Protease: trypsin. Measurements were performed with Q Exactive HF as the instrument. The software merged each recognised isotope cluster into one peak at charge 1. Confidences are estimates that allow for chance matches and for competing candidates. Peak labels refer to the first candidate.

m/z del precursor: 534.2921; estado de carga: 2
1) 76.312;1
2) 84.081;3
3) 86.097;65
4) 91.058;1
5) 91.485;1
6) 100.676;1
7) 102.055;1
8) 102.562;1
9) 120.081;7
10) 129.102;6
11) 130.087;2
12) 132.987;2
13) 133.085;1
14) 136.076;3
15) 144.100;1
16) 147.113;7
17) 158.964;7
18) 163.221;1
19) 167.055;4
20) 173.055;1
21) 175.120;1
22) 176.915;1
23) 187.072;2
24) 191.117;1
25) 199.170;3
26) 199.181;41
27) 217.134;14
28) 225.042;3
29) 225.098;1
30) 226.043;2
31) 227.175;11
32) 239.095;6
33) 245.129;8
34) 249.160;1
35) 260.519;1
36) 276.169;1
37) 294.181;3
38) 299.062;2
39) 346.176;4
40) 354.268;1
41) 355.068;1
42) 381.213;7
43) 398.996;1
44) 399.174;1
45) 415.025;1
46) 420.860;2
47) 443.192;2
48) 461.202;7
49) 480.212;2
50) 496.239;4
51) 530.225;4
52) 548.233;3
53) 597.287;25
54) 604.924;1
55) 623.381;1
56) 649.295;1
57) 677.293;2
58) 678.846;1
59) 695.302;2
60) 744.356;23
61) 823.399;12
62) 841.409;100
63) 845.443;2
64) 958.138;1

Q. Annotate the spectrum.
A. 84.081 [imm K-NH3] | 86.097 [imm L/I] | 120.081 [imm F] | 129.102 [y1-H2O] | 130.087 [y1-NH3] | 147.113 [y1] | 199.181 [a2] | 217.134 [internal PF-CO] | 227.175 [b2] | 245.129 [internal PF] | 276.169 [y2-H2O] | 294.181 [y2] | 346.176 [internal PFT] | 381.213 [y3] | 461.202 [internal PFTD] | 496.239 [y4] | 548.233 [internal PFTDS] | 597.287 [y5] | 695.302 [internal PFTDSF] | 744.356 [y6] | 823.399 [y7-H2O] | 841.409 [y7]

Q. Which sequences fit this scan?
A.
1. IIPFTDSFK [99%]